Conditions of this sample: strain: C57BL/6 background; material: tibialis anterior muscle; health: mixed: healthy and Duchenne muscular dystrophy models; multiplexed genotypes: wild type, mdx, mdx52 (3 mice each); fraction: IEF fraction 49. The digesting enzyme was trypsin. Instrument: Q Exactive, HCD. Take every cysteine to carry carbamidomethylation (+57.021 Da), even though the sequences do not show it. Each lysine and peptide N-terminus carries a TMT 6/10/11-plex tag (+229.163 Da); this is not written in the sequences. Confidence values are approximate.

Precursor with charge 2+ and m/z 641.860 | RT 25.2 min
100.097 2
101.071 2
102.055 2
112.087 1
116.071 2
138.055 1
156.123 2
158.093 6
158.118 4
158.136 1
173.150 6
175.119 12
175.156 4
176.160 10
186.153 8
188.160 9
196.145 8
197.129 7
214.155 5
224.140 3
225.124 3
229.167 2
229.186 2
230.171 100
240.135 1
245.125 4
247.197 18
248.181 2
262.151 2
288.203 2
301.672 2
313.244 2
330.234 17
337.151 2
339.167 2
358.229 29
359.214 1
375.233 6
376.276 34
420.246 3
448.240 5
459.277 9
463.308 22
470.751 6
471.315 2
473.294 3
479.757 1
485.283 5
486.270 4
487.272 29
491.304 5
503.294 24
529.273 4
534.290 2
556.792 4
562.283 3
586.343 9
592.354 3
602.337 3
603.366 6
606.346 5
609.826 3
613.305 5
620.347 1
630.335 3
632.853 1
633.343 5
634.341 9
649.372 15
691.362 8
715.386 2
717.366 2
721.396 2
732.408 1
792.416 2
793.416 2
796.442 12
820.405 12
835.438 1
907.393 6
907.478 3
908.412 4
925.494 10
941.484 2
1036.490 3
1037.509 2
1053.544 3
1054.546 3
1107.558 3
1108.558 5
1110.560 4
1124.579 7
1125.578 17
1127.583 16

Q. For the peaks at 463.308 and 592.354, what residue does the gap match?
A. The gap amounts to 129.046; the matching residue is glutamate (E) at residue mass 129.043.

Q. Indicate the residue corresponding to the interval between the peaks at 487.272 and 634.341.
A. Peak-to-peak difference 147.069; matches phenylalanine (F), residue mass 147.068.

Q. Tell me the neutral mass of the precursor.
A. Evaluating 2 × (m/z − 1.00728) gives 1281.705 Da.

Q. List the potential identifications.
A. QEFGESK [confident]

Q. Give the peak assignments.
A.
101.071 immonium Q
102.055 immonium E
230.171 whole tag
330.234 a1
358.229 b1
376.276 y1
459.277 a2
463.308 y2
487.272 b2
592.354 y3
606.346 a3
632.853 precursor-H2O++
633.343 precursor-NH3++
634.341 b3
649.372 y4
691.362 b4
796.442 y5
820.405 b5
907.478 y6-H2O